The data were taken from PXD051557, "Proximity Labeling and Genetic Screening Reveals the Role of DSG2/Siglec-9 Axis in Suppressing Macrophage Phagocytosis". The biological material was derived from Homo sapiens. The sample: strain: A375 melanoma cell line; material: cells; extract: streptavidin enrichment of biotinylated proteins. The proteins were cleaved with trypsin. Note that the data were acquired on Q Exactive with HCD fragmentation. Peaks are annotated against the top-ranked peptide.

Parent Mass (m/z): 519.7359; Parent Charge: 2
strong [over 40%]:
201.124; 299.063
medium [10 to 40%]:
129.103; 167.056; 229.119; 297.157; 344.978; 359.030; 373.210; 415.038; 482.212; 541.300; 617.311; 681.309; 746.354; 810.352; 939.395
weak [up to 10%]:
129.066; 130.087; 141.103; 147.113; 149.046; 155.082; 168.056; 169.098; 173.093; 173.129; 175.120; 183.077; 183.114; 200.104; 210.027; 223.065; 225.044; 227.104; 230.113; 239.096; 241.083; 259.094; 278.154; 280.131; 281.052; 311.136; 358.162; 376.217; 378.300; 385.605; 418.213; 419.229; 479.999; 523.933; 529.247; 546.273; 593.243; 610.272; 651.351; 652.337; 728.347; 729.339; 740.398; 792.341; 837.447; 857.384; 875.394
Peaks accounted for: 147.113 [y1]; 278.154 [y2]; 482.212 [y4]; 610.272 [y5]; 681.309 [y6]; 810.352 [y7]; 939.395 [y8]; 229.119 [b2]; 358.162 [b3]; 129.103 [y1-H2O]; 130.087 [y1-NH3]; 418.213 [y4-CH4SO]; 546.273 [y5-CH4SO]; 593.243 [y5-NH3]; 617.311 [y6-CH4SO]; 746.354 [y7-CH4SO]; 792.341 [y7-H2O]; 875.394 [y8-CH4SO]; 201.124 [a2]
Candidate: VEEAQGM(+15.99)MK
Confidence: fairly confident
Elemental formula: C41H71N11O16S2 | Theoretical neutral mass: 1037.4522 Da | Precursor mass error: +4.9 ppm | Bond coverage: 7 of 8 | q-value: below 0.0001 | Protein match: Luc7-like protein 3 (LUC7L3, O95232) | Position in protein: 152-160 | Taxon: Homo sapiens | Observed mass: 1037.457 Da | Order taken from the database: G6-M7